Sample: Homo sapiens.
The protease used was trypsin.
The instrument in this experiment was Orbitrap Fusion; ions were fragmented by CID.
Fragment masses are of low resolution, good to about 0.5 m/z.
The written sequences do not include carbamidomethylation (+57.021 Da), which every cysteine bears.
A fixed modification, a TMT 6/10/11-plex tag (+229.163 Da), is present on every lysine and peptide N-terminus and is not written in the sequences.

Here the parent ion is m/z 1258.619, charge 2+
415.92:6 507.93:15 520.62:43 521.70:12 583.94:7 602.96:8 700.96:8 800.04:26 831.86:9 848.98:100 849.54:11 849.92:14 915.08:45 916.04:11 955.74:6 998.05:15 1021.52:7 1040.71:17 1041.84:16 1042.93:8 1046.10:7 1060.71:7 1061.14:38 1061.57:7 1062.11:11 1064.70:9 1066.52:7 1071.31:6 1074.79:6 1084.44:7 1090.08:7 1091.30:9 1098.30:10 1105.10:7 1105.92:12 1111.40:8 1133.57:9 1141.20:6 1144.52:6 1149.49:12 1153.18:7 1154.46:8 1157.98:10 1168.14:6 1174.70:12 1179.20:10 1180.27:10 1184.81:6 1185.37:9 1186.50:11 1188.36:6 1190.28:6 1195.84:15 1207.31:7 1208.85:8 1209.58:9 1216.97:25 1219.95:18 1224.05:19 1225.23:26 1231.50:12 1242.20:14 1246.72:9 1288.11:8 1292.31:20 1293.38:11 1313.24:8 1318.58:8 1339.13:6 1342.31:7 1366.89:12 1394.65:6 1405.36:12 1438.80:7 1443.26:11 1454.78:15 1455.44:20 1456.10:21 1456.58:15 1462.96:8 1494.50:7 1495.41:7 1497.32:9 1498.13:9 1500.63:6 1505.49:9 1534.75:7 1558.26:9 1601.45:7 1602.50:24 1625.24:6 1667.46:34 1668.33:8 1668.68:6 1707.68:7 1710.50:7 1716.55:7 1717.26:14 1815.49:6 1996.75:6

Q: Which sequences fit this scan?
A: DAVSVVDTYLYPDPEDVFSR
Confidence: secure

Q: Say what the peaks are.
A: y(7) 848.98, b(7) 915.08, y(9) 1061.14, b(13) 1667.46, b(6) 800.04, b(11) 1455.44, b(10) 1292.31, y(4) 507.93, b(8)-18 998.05, b(10) isotope 1293.38, b(7) isotope 916.04, b(9) 1179.20, b(13) isotope 1668.33, b(5) 700.96, b(4)-18 583.94, y(14) 1716.55, y(13) 1601.45, y(10)-17 1207.31, b(2) 415.92, y(15) 1815.49

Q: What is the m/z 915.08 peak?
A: Peak m/z 915.08 -> b(7): the first 7 residues (DAVSVVD), charge 1+.

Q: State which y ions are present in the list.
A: y4, y7, y9, y13, y14 and y15.

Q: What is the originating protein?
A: Deoxyribonuclease-1-like 2 (DNASE1L2, Q92874), residues 108 to 127.